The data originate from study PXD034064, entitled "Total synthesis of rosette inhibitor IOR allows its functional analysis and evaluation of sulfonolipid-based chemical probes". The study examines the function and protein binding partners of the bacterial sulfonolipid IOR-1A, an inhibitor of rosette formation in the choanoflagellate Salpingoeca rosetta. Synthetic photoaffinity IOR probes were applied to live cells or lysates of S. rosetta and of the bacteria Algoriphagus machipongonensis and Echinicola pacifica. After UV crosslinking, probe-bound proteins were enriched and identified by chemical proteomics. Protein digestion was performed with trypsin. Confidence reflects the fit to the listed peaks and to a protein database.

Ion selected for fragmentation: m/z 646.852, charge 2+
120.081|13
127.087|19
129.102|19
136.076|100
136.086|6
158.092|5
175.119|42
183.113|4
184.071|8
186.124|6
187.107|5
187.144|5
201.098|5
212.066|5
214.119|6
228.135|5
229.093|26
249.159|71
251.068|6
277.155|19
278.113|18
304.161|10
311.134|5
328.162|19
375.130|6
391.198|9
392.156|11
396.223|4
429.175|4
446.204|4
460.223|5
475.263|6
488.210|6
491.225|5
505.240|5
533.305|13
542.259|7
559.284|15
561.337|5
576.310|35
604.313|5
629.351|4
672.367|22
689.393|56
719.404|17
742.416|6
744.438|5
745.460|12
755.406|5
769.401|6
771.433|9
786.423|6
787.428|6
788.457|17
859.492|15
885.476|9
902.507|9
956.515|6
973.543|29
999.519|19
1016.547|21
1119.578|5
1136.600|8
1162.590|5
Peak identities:
175.119 → y1 +R
304.161 → y2 +E
475.263 → y3 +K(carb)
576.310 → y4 +T
689.393 → y5 +I
788.457 → y6 +V
902.507 → y7 +N
1016.547 → y8 +N
277.155 → b2 +IY
391.198 → b3 +N
505.240 → b4 +N
604.313 → b5 +V
158.092 → y1-17
559.284 → y4-17
672.367 → y5-17
771.433 → y6-17
885.476 → y7-17
999.519 → y8-17
1162.590 → y9-17
488.210 → b4-17
249.159 → a2
186.124 → internal-NV-28
201.098 → internal-NN-28
214.119 → internal-NV
229.093 → internal-NN
278.113 → internal-YN
328.162 → internal-NNV
392.156 → internal-YNN
491.225 → internal-YNNV
136.076 → Imm-Y
ID: IYNNVITK(carb)ER
Estimated confidence: highly likely
Modifications: carbamylation on K8
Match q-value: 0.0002
Measured neutral mass: 1291.689 Da
Residues the ladder does not order: I1-Y2